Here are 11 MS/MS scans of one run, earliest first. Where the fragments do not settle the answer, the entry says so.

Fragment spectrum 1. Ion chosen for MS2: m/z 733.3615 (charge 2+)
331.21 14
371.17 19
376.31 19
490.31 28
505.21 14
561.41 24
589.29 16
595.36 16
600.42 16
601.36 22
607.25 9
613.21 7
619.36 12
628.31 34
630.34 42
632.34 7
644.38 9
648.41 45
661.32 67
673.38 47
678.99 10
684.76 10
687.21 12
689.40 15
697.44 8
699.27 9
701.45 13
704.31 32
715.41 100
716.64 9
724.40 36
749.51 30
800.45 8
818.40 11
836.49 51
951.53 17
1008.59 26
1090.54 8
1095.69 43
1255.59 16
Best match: not identified

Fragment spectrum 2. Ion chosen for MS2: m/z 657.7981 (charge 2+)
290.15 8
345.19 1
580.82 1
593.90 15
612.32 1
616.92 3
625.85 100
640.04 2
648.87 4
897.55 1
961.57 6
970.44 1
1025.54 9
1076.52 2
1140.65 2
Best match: (+229.16)-DM(+15.99)M(+15.99)GLTDDR (90%)
PTMs: a TMT 6/10/11-plex tag on the N-terminus, oxidation on M2 and oxidation on M3
Residues the ladder does not order: M2-D7
Assignments: 290.15 [y2+]; 970.44 [y8+]; 345.19 [b1+]; 1025.54 [b7+]; 1140.65 [b8+]; 648.87 [prec-H2O++]

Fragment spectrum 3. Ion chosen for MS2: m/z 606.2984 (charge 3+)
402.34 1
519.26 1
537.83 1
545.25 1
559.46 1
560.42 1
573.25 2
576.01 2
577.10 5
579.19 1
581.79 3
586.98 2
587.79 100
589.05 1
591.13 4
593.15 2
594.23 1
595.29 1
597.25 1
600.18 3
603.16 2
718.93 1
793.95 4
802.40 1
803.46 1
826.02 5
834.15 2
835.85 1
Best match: none found

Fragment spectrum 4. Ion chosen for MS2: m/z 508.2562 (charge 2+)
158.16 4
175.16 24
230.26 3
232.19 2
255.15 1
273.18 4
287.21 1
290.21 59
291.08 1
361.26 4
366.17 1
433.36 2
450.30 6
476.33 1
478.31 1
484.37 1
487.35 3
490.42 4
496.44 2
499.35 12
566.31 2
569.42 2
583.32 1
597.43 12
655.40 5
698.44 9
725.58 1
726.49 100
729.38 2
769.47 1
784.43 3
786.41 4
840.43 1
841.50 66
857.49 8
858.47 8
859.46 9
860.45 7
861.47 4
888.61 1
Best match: unassigned

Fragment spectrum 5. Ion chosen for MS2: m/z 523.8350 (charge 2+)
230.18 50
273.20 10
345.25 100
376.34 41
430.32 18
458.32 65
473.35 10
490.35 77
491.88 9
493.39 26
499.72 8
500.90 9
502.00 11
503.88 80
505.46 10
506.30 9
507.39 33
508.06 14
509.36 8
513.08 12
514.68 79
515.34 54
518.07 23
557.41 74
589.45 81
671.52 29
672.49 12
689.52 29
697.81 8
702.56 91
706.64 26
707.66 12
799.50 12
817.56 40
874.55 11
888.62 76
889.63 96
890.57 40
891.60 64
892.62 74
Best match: no confident match

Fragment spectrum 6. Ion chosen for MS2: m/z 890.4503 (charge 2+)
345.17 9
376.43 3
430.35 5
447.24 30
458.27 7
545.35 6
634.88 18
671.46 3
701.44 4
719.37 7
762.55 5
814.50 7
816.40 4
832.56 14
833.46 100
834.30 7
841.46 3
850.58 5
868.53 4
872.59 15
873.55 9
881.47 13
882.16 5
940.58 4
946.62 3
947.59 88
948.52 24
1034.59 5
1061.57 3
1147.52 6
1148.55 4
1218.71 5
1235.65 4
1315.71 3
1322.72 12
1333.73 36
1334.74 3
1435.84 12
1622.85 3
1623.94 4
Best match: unknown

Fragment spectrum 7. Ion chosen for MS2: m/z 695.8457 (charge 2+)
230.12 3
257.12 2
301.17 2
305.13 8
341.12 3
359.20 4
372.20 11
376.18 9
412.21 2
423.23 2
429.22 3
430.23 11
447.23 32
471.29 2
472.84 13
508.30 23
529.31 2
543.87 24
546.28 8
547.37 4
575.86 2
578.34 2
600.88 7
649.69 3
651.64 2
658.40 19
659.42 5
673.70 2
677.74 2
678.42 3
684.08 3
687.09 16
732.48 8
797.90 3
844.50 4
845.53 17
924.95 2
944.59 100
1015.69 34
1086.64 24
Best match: (+229.16)-EGMGQLVAANDG (99%)
PTMs: a TMT 6/10/11-plex tag on the N-terminus
Residues the ladder does not order: E1-M3, G4-Q5, N10-G12
Assignments: 305.13 [y3+]; 376.18 [y4+]; 447.23 [y5+]; 546.28 [y6+]; 844.50 [y9+]; 547.37 [b3+]; 732.48 [b5+]; 845.53 [b6+]; 944.59 [b7+]; 1015.69 [b8+]; 1086.64 [b9+]; 429.22 [y5-H2O+]; 430.23 [y5-NH3+]; 687.09 [prec-H2O++]

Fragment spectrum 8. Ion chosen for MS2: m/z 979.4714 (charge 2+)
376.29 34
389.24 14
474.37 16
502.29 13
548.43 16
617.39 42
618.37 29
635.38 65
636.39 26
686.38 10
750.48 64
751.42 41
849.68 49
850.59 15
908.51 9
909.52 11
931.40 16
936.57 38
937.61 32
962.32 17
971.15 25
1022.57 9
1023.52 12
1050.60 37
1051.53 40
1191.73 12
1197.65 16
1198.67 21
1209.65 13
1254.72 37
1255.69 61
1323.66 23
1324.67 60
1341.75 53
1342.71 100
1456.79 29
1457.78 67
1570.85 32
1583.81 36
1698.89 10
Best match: no peptide assigned

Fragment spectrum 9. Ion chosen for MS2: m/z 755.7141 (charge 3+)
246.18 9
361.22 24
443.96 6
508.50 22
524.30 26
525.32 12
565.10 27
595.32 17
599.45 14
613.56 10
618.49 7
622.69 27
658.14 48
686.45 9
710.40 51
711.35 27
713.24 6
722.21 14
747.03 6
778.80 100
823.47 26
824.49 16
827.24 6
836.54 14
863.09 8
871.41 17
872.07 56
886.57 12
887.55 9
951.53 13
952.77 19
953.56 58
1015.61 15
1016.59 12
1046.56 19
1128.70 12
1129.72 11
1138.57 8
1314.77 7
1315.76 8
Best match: no confident match

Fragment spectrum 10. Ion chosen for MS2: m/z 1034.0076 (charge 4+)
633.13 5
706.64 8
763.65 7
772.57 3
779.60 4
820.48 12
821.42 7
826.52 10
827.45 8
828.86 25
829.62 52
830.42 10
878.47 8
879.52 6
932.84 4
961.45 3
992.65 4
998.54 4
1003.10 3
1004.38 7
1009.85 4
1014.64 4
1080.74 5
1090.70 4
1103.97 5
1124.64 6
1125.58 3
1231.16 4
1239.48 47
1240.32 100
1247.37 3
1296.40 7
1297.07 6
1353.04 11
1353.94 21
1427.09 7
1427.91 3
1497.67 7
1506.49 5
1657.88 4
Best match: (+229.16)-NANSYVM(+15.99)VGTFNLPSDGSAVDVHINMEQAPIQSEPR (60%)
Assignments: 826.52 [y7+]; 1239.48 [y23++]; 1353.04 [y25++]; 1240.32 [y34+++]; 779.60 [b5+]; 878.47 [b6+]; 1124.64 [b8+]; 706.64 [b11-H2O++]; 1125.58 [b8+ isotope]

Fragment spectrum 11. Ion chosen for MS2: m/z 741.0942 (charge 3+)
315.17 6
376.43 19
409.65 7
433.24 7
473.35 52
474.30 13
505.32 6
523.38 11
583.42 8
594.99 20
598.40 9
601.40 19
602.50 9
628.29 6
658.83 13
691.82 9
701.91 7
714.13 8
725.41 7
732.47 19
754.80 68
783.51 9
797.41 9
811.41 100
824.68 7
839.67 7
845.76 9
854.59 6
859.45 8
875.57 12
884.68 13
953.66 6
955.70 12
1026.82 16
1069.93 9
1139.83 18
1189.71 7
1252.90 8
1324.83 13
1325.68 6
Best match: (+229.16)-YGALALQEIFDGIQPK(+229.16) (85%)
PTMs: a TMT 6/10/11-plex tag on the N-terminus and a TMT 6/10/11-plex tag on K16
Residues the ladder does not order: Y1-I9, F10-G12
Assignments: 376.43 [y1+]; 473.35 [y2+]; 601.40 [y3+]; 594.99 [b9++]; 754.80 [b12++]; 811.41 [b13++]; 583.42 [y3-H2O+]; 474.30 [y2+ isotope]; 602.50 [y3+ isotope]

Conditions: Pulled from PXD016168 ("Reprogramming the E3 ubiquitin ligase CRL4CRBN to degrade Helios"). Species of origin: Homo sapiens. Proteolysis: trypsin. Acquisition details: instrument Orbitrap Fusion Lumos, fragmentation CID. Fragments were measured at unit resolution, so match them within 0.5 m/z.